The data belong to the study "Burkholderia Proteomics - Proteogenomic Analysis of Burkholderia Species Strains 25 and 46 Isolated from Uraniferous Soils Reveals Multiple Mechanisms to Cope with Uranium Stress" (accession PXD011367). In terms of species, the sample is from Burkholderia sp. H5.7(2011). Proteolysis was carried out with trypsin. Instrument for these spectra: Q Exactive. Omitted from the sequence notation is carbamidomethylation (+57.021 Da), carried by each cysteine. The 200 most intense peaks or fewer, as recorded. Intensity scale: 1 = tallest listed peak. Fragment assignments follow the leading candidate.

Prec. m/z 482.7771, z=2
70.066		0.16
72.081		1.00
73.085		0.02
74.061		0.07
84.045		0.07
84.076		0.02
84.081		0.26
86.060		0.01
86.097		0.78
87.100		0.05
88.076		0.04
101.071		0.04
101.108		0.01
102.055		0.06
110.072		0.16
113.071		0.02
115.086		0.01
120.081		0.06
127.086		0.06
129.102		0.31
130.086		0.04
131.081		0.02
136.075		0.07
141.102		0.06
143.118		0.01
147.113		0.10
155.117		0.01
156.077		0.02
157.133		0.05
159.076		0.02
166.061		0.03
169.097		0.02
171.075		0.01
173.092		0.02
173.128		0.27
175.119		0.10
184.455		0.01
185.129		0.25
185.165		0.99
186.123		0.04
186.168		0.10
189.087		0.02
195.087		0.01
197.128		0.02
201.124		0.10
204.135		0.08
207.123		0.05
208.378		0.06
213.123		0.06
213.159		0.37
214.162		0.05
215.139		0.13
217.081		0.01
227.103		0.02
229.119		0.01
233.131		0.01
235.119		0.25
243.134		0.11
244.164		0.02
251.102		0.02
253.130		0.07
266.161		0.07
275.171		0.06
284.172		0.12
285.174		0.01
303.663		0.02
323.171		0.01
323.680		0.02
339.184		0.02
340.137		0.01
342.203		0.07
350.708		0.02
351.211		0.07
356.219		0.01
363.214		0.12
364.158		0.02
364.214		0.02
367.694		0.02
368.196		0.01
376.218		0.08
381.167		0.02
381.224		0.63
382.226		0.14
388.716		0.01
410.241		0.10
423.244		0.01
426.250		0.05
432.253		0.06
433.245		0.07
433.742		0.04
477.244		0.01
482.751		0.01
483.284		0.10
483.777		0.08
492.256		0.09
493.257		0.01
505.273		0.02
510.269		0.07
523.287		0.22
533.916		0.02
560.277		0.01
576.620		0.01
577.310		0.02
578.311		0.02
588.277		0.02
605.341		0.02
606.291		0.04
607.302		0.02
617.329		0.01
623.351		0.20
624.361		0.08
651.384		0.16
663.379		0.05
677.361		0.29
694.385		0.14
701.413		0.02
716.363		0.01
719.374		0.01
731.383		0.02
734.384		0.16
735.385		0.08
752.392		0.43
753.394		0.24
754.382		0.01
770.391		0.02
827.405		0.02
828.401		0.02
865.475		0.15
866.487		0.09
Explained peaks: 147.113 (y1), 284.172 (y2), 381.224 (y3), 510.269 (y4), 623.351 (y5), 752.392 (y6), 865.475 (y7), 433.245 (y7++), 213.159 (b2), 342.203 (b3), 129.102 (y1-H2O), 130.086 (y1-NH3), 266.161 (y2-H2O), 363.214 (y3-H2O), 492.256 (y4-H2O), 605.341 (y5-H2O), 303.663 (y5-NH3++), 734.384 (y6-H2O), 367.694 (y6-H2O++), 663.379 (b6-H2O), 185.165 (a2), 207.123 (internal-PH-CO), 215.139 (internal-LE-CO), 227.103 (internal-EP), 235.119 (internal-PH), 243.134 (internal-LE), 356.219 (internal-LEL), 477.244 (internal-LEPH), 70.066 (immonium P), 72.081 (immonium V), 84.045 (immonium E-H2O), 84.081 (immonium K-NH3), 86.097 (immonium L/I), 101.108 (immonium K), 102.055 (immonium E), 110.072 (immonium H), 73.085 (immonium V iso1), 87.100 (immonium L/I iso1), 186.168 (a2 iso1), 214.162 (b2 iso1), 285.174 (y2 iso1), 364.214 (y3-H2O iso1), 368.196 (y6-H2O++ iso1), 382.226 (y3 iso1), 493.257 (y4-H2O iso1), 735.385 (y6-H2O iso1), 753.394 (y6 iso1)
Ranked matches:
#1 VLELEPHK [very strong]
Modified residues: none; Chemical formula: C44H73N11O13; Matched intensity: 67%; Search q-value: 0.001; Neutral mass: 963.540 Da; Residues the ladder does not order: none